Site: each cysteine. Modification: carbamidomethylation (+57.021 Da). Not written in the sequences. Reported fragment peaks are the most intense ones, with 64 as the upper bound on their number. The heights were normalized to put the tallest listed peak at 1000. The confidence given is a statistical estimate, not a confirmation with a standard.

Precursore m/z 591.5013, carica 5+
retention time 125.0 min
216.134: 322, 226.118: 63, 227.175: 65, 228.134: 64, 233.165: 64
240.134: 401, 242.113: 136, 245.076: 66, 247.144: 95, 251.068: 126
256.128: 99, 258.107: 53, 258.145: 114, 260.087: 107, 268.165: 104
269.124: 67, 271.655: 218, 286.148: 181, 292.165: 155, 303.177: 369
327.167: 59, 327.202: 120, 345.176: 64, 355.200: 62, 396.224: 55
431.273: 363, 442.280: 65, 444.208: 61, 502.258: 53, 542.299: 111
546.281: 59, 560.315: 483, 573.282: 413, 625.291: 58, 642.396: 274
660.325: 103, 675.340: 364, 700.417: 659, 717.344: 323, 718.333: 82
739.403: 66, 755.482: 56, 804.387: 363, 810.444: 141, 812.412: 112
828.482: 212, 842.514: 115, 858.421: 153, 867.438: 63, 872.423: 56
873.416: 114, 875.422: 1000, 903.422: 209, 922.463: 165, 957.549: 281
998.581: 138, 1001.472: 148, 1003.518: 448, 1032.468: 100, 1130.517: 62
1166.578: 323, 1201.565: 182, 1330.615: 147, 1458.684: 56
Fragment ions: 303.177 y2, 431.273 y3, 560.315 y4, 675.340 y5, 804.387 y6, 875.422 y7, 1003.518 y8, 502.258 y8^2, 1166.578 y9, 812.412 y13^2, 573.282 b5, 286.148 y2-17, 542.299 y4-18, 271.655 y4-18^2, 867.438 y14-18^2, 216.134 int(SK), 228.134 int(VQ), 240.134 int(KE-18), 245.076 int(ED), 258.107 int(QE), 258.145 int(KE), 292.165 int(KY), 327.167 int(SKE-18), 345.176 int(SKE), 444.208 int(KAED)
First choice: LSKEDIERMVQEAEKYKAEDEKQR picked at isotope +1
Estimated probability: 0.90
Other possibilities: none
Molecular formula: C124H206N36O45S | Explained intensity: 55% | Taxon: Homo sapiens | Neutral mass: 2952.470 Da (M+1 peak) | Stretches of unproven order: L1-D5, I6-Q11, E12-K15, Q23-R24

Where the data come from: Derived from Homo sapiens. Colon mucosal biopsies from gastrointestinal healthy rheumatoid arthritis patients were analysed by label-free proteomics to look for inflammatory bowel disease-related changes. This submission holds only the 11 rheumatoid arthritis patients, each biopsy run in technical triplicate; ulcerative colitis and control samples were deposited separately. Sample conditions: material: colon mucosa biopsy; clinical group: rheumatoid arthritis, gastrointestinal healthy; method: label-free LC-MS/MS, Q Exactive Plus, positive DDA. The proteins were cleaved with trypsin. Fragmentation method: HCD.